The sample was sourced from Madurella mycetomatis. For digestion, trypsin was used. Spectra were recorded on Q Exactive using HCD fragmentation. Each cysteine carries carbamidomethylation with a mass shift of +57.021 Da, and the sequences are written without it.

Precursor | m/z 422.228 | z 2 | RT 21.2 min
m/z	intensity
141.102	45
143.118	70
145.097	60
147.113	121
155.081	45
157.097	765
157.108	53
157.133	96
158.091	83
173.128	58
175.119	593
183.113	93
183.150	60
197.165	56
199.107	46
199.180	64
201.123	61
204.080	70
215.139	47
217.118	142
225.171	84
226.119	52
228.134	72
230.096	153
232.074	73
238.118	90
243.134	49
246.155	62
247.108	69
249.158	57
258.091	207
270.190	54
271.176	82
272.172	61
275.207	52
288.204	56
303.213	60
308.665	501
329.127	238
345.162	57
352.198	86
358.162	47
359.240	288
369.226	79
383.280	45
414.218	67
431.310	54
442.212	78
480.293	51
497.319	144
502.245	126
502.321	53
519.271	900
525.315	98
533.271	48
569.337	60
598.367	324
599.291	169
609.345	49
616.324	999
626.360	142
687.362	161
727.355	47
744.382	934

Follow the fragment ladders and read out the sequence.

Precursor m/z = 422.228, charge = 2+, neutral mass = 842.441 Da.

Reading from the C-terminal end, the y series starts at water plus a proton (19.018):
y1 175.119: +156.101 = R
y2 288.204: +113.085 = L/I
y3 359.240: +71.036 = A
y4 519.271: +160.031 = C(+57.02)
y5 616.324: +97.053 = P
y6 687.362: +71.038 = A
y7 744.382: +57.020 = G
MH+ exceeds the last y ion by 99.07, corresponding to V

b series, read from the N-terminus, starting from a proton (1.007):
b? 157.097: +156.090 = a mass that would fit R, or G + V
b? 228.134: +71.037 = A

With a calculated mass of 842.443 Da, VGAPCAIR is the matched peptide. The masses do not tell L from I, so that choice is not read from the ladders.

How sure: near certain, 99%
Marked peaks: 616.32 [y5]; 744.38 [y7]; 519.27 [y4]; 157.10 [b2]; 175.12 [y1]; 308.67 [y5 2+]; 359.24 [y3]; 329.13 [APC internal]; 258.09 [PC internal]; 599.29 [y5-NH3]; 687.36 [y6]; 230.10 [PC-CO internal]; 502.25 [y4-NH3]; 158.09 [y1-NH3]; 271.18 [y2-NH3]; 442.21 [PCAI internal]; 232.07 [CA internal]; 228.13 [b3]; 204.08 [CA-CO internal]; 345.16 [CAI internal]; 288.20 [y2]; 270.19 [y2-H2O]; 157.11 [y1-H2O]; 226.12 [GAP internal]; 727.36 [y7-NH3]